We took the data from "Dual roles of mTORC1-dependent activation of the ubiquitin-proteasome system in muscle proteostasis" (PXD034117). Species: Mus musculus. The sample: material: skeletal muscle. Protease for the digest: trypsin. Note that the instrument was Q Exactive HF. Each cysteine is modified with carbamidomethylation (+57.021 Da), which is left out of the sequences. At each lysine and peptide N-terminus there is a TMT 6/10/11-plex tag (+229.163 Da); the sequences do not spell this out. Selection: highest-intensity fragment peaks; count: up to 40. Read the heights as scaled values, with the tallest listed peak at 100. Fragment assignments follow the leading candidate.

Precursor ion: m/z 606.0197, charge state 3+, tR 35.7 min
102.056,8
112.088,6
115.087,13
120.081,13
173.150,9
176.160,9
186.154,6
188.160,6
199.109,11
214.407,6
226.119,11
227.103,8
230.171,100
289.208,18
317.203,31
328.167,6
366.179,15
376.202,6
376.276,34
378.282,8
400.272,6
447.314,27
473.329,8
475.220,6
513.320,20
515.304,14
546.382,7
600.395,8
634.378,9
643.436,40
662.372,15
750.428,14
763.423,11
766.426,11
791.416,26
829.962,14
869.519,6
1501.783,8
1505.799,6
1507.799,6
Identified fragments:
102.056  imm(E)
112.088  imm(R-17)
120.081  imm(F)
199.109  internal-PT
227.103  internal-EP
230.171  cleaved tag
289.208  a(1)
317.203  b(1)
376.276  y(1)
400.272  y(5)^2
447.314  y(2)
475.220  internal-PTFE
513.320  y(7)^2
515.304  b(3)
546.382  y(3)
634.378  a(4)
643.436  y(4)
662.372  b(4)
750.428  y(11)^2
763.423  a(5)
791.416  b(5)
Putative peptide: SPTFEPERPVAK (0.99)
Chemical formula: C77[13C]8H136N18[15N]2O23; Monoisotopic mass: 1815.0296 Da; Mass error: +4.2 ppm; Bond coverage: 9 of 11